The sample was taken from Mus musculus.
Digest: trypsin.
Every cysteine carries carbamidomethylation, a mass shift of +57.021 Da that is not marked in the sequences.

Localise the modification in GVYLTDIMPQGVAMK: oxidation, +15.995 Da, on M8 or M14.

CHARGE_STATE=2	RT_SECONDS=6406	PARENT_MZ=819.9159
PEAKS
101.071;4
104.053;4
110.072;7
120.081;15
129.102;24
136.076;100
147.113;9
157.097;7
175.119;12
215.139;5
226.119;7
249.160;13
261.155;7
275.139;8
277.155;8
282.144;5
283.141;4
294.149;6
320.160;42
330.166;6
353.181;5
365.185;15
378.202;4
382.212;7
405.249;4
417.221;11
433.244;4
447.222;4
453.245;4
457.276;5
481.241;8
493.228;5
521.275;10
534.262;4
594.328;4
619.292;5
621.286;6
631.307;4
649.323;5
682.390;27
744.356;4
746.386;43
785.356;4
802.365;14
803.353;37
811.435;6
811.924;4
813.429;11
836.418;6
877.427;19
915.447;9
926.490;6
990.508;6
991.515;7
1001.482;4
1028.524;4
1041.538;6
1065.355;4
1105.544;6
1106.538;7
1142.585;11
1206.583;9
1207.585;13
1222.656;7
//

site: M14 | peptide: GVYLTDIMPQGVAM[Oxidation]K. The fragment evidence, y3 at 365.185, y5 at 521.275 and y7 at 746.386, agrees with M14 but not with M8.

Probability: 0.99
Peak identities: 147.113 is y1, 294.149 is y2, 365.185 is y3, 521.275 is y5, 746.386 is y7, 877.427 is y8, 1105.544 is y10, 1206.583 is y11, 157.097 is b2, 320.160 is b3, 433.244 is b4, 649.323 is b6, 447.222 is y4-NH3, 457.276 is y5-CH4SO, 682.390 is y7-CH4SO, 813.429 is y8-CH4SO, 1041.538 is y10-CH4SO, 1142.585 is y11-CH4SO, 631.307 is b6-H2O, 129.102 is a2, 405.249 is a4, 215.139 is int. LT, 226.119 is int. PQ, 249.160 is int. YL-CO, 277.155 is int. YL, 283.141 is int. PQG, 330.166 is int. LTD, 378.202 is int. YLT, 453.245 is int. PQGVA, 493.228 is int. YLTD, 101.071 is immonium Q, 104.053 is immonium M, 136.076 is immonium Y, 1106.538 is y10 isotope, 1207.585 is y11 isotope